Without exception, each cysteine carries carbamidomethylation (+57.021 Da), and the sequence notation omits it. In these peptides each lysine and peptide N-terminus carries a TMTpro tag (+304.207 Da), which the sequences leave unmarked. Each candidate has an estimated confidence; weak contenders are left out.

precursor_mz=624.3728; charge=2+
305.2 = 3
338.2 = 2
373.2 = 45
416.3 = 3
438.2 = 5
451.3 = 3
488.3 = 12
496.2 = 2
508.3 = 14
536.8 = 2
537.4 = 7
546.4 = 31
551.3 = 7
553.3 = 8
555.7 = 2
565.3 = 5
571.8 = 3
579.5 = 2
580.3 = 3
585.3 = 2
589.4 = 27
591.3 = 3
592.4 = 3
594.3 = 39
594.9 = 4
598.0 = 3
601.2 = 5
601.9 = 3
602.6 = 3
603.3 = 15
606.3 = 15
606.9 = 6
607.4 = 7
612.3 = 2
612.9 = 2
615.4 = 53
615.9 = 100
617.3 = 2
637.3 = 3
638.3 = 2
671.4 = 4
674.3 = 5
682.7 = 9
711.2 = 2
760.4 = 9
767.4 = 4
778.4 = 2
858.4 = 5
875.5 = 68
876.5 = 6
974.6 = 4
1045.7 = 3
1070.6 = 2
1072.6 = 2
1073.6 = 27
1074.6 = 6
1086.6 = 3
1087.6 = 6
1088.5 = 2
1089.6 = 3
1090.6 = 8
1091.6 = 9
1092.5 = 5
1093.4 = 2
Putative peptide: GLREDVVR
Probability: 98%
Formula: C47[13C]7H95N15[15N]2O16
Calculated monoisotopic mass: 1246.7318 Da
Matched intensity: 39%
Species: Streptomyces formicae
Identified fragments: 373.2 y3+, 488.3 y4+, 617.3 y5+, 760.4 b4+, 875.5 b5+, 974.6 b6+, 1073.6 b7+, 858.4 b5-NH3+, 603.3 a3+, 1045.7 a7+, 615.4 p-H2O++, 876.5 b5+ 13C, 1074.6 b7+ 13C

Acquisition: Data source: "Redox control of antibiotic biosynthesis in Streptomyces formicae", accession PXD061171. The sample was taken from Streptomyces formicae. Sample conditions: material: whole-cell biomass; medium: SFM agar; time: 5 days growth. Peptides were generated by digestion with trypsin. Fragmentation: CID; instrument: Orbitrap Eclipse. Fragments were measured at unit resolution, so match them within 0.5 m/z.